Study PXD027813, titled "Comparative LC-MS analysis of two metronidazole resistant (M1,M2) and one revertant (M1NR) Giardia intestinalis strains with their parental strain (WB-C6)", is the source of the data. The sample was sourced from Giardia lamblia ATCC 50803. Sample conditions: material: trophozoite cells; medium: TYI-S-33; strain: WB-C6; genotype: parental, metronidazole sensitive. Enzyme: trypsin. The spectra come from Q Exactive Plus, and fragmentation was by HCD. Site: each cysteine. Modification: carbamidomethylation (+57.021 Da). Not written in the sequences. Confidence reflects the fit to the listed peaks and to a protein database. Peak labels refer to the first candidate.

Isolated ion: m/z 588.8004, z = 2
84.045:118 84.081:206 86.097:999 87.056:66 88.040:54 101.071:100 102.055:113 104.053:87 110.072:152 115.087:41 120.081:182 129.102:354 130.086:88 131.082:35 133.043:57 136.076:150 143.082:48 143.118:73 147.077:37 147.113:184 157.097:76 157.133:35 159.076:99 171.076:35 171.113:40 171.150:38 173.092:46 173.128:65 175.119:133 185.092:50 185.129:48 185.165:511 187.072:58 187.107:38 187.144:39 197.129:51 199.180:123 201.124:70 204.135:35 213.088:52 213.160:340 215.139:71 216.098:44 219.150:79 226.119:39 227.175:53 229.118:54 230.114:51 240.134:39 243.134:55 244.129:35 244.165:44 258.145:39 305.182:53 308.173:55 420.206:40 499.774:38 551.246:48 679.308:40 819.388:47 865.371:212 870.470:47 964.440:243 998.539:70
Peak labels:
y(1): 147.113
y(3): 305.182
y(4): 420.206
y(5): 551.246
y(6): 679.308
y(8): 865.371
y(9): 964.440
b(2): 213.160
y(1)-18: 129.102
y(1)-17: 130.086
y(2)-17: 201.124
a(2): 185.165
internal SA-28: 131.082
internal VG: 157.097
internal SA: 159.076
internal GE: 187.072
E-18 immonium: 84.045
K-17 immonium: 84.081
L/I immonium: 86.097
D immonium: 88.040
Q immonium: 101.071
E immonium: 102.055
M immonium: 104.053
Candidate: LVVGEQMDSAK
P(correct): 99%
Modified residues: none
Chemical formula: C49H85N13O18S
Theoretical neutral mass: 1175.5856 Da
Mass error: +0.5 ppm
Intensity explained: 62%
Bonds covered: 7 of 10
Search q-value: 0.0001
Neutral mass: 1175.586 Da